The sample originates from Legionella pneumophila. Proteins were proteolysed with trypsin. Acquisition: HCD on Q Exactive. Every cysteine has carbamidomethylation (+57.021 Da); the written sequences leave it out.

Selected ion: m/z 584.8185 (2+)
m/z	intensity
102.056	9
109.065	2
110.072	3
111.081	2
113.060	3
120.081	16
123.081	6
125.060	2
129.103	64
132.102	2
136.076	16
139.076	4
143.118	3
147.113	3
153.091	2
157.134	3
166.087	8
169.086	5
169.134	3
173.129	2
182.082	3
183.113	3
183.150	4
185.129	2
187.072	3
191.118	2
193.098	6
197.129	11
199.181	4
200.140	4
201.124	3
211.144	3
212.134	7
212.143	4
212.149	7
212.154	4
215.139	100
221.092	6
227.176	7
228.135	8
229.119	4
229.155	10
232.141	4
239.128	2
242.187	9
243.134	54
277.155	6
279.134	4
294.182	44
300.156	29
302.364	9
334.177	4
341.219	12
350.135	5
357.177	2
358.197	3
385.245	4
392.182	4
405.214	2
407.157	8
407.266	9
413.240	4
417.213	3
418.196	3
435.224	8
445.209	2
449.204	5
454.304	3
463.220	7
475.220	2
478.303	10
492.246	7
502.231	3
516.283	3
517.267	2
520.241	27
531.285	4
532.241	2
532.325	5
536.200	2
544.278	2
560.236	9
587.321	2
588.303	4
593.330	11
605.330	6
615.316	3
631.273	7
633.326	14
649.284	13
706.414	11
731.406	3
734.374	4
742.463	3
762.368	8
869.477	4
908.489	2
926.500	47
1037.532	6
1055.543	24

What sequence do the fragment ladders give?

The precursor m/z of 584.8185 at charge 2+ translates to a neutral mass of 1167.622 Da.

For the y series, read from the C-terminus and start from water plus a proton (19.018):
y1 166.087: +147.069 = F
y2 294.182: +128.095 = K
y3 407.266: +113.084 = L/I
y4 478.303: +71.037 = A
y5 593.330: +115.027 = D
y6 706.414: +113.084 = L/I
y7 869.477: +163.063 = Y
y8 926.500: +57.023 = G
y9 1055.543: +129.043 = E
Interval from the last y ion to the full peptide (MH+): 113.09 = L/I

From a start of one proton (1.007), the b ions read from the N-terminal end:
b2 243.134: +242.127 = possibly E + L/I, or K + N (order not shown)
b3 300.156: +57.022 = G
b4 463.220: +163.064 = Y
b? 762.368: +299.148 = possibly L/I + W (order not shown)
How far from the last b ion to MH+ minus water? 388.25 = an unresolved gap

Spectrum assigned to IEGYLDAIKF (calc. 1167.618 Da). The ladders do not distinguish L from I.

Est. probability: 99%
Labelled peaks:
166.09  y1 +F
294.18  y2 +K
407.27  y3 +I
478.30  y4 +A
593.33  y5 +D
706.41  y6 +L
869.48  y7 +Y
926.50  y8 +G
1055.54  y9 +E
243.13  b2 +IE
300.16  b3 +G
463.22  b4 +Y
762.37  b7 +LDA
277.16  y2-NH3
908.49  y8-H2O
1037.53  y9-H2O
445.21  b4-H2O
215.14  a2
435.22  a4
734.37  a7
157.13  int. AI-CO
185.13  int. AI
187.07  int. EG
193.10  int. GY-CO
201.12  int. LD-CO
221.09  int. GY
229.12  int. LD
242.19  int. IK
334.18  int. GYL
350.14  int. EGY
392.18  int. YLD
413.24  int. LDAI
449.20  int. GYLD
102.06  immonium E
120.08  immonium F
136.08  immonium Y